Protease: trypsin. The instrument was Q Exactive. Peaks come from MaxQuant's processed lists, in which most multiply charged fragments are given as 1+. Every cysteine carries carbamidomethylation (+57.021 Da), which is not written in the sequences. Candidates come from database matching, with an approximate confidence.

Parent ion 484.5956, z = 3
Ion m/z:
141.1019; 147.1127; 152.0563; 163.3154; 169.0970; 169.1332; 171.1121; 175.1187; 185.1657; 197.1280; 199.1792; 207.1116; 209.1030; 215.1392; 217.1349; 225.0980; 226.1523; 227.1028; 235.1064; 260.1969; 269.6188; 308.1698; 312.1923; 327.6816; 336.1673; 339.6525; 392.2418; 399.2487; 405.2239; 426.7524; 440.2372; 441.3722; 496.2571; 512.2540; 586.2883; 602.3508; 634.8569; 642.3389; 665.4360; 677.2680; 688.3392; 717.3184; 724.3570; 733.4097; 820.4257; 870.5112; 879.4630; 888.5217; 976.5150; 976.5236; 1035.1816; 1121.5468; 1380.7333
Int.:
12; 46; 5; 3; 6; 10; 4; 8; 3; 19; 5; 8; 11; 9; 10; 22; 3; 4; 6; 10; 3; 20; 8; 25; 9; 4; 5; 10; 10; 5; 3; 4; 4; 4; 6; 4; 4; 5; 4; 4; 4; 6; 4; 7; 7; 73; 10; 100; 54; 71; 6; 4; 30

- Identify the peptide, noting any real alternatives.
  APVAHPPYIN[Deamidated]MIK
Reliability: 0.90
Alternatives: nothing close

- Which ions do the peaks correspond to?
    147.11 y1
  260.20 y2
  879.46 y7
  440.24 y7++
  976.52 y8
  642.34 y11++
  1380.73 y12
  169.10 b2
  141.10 a2
  308.17 internal VAH
  405.22 internal PVAH
  586.29 internal PPYIN[Deamidated]

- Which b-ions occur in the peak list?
  b2.

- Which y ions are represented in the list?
  y1, y2, y7, y8, y11 and y12.